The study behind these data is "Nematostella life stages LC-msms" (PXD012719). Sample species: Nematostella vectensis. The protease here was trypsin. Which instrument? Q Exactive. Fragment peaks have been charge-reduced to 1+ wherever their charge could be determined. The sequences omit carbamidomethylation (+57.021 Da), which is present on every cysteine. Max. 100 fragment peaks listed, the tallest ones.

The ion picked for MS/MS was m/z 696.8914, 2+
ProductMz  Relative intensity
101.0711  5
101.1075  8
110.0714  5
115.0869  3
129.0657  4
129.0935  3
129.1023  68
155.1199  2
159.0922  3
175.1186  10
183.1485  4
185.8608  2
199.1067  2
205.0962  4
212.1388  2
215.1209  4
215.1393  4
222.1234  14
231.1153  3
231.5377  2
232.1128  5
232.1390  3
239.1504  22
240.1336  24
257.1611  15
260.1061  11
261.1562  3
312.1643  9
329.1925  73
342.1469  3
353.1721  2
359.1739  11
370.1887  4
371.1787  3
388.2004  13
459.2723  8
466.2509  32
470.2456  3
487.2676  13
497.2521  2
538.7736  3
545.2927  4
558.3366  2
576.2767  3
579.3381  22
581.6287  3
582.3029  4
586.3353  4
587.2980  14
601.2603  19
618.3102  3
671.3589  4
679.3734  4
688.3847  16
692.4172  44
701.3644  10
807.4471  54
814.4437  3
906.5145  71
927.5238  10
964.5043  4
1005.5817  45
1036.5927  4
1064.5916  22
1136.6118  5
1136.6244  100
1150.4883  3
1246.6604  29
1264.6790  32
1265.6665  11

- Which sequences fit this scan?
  {"KQMVVDILHPGR": "high, 99%"}

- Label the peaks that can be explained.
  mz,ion
101.07,immonium Q
101.11,a1
110.07,immonium H
175.12,y1
231.12,int MV
232.11,int QM-CO
232.14,y2
239.15,b2-H2O
240.13,b2-NH3
257.16,b2
260.11,int QM
312.16,y3-NH3
329.19,y3
359.17,int QMV
370.19,b3-H2O
371.18,b3-NH3
388.20,b3
459.27,a4
466.25,y4
470.25,b4-NH3
487.27,b4
579.34,y5
586.34,b5
688.38,precursor-NH3++
692.42,y6
701.36,b6
807.45,y7
814.44,b7
906.51,y8
927.52,b8
1005.58,y9
1036.59,a9
1064.59,b9
1136.62,y10
1246.66,y11-H2O
1264.68,y11

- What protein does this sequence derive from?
  40S ribosomal protein S24 (NEMVEDRAFT_v1g244934, A7SFM1), residues 22 to 33.

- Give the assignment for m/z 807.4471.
  Peak at m/z 807.4471, assigned y7: the last 7 residues (DILHPGR), charge 1+.

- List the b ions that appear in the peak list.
  b2, b3, b4, b5, b6, b7, b8 and b9.

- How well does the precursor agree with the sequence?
  The m/z calculates to 696.8926, so the error is -1.8 ppm.